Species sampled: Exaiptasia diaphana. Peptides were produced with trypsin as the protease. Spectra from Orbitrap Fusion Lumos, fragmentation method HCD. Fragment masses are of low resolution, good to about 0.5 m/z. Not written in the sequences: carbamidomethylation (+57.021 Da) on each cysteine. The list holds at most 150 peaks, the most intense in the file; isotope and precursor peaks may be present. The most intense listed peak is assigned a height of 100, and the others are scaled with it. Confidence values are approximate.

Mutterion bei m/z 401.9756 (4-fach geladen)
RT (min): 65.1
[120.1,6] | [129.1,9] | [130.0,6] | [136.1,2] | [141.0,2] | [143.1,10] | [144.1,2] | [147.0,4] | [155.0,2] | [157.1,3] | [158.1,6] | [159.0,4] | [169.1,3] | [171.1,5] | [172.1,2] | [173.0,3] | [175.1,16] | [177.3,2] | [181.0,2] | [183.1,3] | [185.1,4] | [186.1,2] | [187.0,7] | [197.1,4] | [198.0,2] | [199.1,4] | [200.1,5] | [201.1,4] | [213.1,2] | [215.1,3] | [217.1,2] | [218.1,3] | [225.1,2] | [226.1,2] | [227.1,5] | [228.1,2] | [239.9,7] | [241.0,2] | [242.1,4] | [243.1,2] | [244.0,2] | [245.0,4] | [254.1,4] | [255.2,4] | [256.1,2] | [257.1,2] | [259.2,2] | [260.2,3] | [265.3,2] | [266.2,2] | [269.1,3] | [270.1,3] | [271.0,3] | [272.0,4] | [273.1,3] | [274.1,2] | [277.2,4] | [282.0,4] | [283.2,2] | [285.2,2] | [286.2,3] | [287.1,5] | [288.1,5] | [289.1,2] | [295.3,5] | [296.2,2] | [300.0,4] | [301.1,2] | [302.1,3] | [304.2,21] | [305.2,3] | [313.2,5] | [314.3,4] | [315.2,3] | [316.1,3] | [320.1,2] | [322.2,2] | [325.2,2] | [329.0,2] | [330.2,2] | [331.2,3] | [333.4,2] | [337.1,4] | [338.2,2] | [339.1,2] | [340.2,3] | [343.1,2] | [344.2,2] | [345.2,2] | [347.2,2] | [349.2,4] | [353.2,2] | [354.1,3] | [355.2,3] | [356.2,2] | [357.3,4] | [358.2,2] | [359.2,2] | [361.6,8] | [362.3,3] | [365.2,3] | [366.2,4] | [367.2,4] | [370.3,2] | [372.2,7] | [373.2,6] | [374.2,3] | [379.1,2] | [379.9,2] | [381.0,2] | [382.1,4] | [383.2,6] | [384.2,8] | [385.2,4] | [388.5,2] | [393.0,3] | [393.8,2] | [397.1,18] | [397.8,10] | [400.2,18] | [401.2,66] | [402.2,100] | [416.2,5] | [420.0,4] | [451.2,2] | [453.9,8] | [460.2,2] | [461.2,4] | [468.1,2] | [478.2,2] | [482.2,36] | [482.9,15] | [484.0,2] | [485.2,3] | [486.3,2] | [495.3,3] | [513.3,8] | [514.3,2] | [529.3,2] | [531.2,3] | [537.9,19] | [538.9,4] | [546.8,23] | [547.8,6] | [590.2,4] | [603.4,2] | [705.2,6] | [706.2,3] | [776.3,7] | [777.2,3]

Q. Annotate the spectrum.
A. 120.1 is Imm-F | 175.1 is y1 | 200.1 is b2 | 287.1 is b3 | 304.2 is y4++ | 331.2 is y2 | 453.9 is y7++ | 478.2 is y3 | 482.2 is y8++ | 513.3 is b5 | 514.3 is b5 M+1 | 546.8 is y9++

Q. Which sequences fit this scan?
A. KASILEGLADEFRR, 99%

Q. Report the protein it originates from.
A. Uncharacterized protein (A0A913YR76), residues 206 to 219; the same sequence is also encoded elsewhere (other genes: 24).

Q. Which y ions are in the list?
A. y1, y2, y3, y4, y7, y8 and y9.

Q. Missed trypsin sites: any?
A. The sequence shows 2: after K1 and R13.